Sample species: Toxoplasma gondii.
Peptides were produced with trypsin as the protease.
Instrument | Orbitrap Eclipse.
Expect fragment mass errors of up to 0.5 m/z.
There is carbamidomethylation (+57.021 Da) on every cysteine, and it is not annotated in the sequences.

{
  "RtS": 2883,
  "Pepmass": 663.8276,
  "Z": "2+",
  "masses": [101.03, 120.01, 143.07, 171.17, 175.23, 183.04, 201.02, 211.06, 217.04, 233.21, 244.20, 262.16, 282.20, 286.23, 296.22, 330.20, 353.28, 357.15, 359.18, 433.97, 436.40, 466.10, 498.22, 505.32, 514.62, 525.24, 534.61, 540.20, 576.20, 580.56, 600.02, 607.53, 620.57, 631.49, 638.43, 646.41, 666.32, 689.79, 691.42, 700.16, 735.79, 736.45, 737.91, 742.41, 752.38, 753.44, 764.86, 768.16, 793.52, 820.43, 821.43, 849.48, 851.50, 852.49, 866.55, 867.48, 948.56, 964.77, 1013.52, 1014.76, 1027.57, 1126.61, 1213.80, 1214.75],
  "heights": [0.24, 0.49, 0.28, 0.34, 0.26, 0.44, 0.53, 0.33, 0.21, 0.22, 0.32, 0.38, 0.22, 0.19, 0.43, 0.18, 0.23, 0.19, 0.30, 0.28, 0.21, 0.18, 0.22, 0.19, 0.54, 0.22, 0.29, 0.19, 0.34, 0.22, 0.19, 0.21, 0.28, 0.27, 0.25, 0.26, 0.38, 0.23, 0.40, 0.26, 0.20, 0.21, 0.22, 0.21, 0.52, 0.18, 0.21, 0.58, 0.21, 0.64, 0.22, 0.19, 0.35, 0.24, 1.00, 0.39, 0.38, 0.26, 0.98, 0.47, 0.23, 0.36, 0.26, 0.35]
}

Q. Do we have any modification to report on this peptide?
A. Negative.

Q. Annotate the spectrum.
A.
120.01,imm(F)
175.23,y1
244.20,y2-H2O
262.16,y2
286.23,a3
296.22,b3-H2O
433.97,y8^2
505.32,y5
607.53,y11^2
752.38,y7
753.44,y7 isotope
866.55,y8
867.48,y8 isotope
1013.52,y9
1126.61,y10

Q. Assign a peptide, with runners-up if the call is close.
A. ISLFNSCAATSR, 0.99

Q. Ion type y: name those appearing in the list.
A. y1, y2, y5, y7, y8, y9, y10 and y11.

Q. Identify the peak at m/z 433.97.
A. Peak at m/z 433.97, assigned y8^2: the last 8 residues (NSCAATSR), charge 2+.

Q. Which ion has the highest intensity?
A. You are looking at y8 at m/z 866.55, which corresponds to the last 8 residues (NSCAATSR), charge 1+.

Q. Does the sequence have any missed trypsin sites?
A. No missed sites.